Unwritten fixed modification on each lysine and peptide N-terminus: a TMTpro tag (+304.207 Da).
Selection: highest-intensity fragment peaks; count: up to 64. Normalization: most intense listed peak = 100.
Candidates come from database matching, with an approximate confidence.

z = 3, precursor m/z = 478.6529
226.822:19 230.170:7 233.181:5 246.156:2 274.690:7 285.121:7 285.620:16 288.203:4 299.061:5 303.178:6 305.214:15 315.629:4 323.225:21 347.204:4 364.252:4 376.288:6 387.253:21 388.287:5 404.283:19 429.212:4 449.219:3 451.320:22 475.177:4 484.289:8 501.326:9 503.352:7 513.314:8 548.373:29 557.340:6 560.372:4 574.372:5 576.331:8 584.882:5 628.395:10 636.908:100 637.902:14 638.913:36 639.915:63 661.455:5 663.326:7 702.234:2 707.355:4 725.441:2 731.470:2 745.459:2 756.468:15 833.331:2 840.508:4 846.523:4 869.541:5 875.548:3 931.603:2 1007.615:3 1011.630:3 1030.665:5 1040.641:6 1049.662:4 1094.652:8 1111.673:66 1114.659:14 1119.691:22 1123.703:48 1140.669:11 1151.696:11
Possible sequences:
- VVGGRIPK (prob. 99%)
Elemental formula: C53[13C]14H118N14[15N]4O15; Cleavages seen: 6 of 7; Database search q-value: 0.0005; Protein match: Elongation factor G 2 (fusA2, Q6MP77); Residues: 531-538; Measured neutral mass: 1432.937 Da; Residues the ladder does not order: G4-R5
Peak identities: 274.690 -> y2++; 305.214 -> intact tag; 376.288 -> a1; 387.253 -> b5++; 404.283 -> b1; 451.320 -> y1; 503.352 -> b2; 548.373 -> y2; 560.372 -> b3; 661.455 -> y3; 756.468 -> b5-NH3; 931.603 -> y6; 1030.665 -> y7

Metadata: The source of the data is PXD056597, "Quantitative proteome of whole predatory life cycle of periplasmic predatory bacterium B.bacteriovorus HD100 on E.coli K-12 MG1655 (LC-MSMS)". Organism of origin: Bdellovibrio bacteriovorus HD100. Proteins were subjected to digestion with trypsin. Instrument used: Orbitrap Fusion Lumos.